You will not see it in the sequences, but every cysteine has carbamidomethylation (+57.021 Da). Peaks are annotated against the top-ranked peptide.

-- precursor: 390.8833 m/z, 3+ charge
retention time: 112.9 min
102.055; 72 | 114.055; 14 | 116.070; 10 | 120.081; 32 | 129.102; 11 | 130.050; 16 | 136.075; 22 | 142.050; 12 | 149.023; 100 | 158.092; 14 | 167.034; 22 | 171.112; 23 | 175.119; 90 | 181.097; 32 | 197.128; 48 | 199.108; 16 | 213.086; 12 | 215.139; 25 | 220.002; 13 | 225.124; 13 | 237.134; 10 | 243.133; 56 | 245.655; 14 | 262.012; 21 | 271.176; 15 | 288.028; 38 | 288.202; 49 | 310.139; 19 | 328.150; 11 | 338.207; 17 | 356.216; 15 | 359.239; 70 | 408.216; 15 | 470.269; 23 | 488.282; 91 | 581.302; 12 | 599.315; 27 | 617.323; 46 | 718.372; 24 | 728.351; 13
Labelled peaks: 102.055: a1; 158.092: y1-NH3; 171.112: internal-PT-CO; 175.119: y1; 181.097: internal-PT-H2O; 199.108: internal-PT; 215.139: a2; 225.124: b2-H2O; 243.133: b2; 271.176: y2-NH3; 288.202: y2; 310.139: internal-PTE-H2O; 328.150: internal-PTE; 338.207: b3-H2O; 356.216: b3; 359.239: y3; 408.216: y7 2+; 470.269: y4-H2O; 488.282: y4; 599.315: y5-H2O; 617.323: y5; 718.372: y6
Proposed sequence: ELIPTEEALR, high
Chemical formula: C51H87N13O18; Calculated monoisotopic mass: 1169.6292 Da; Matched intensity: 64%; From protein: Plectin (PLEC, Q15149); Protein positions: 3926-3935; Protein's organism: Homo sapiens; Stretches of unproven order: E1-L2

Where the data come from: Source species: Homo sapiens. Experimental condition: material: colorectal tissue, microdissected cells (FFPE); clinical group: adenoma. Cleaved with trypsin. Fragmentation mode: HCD.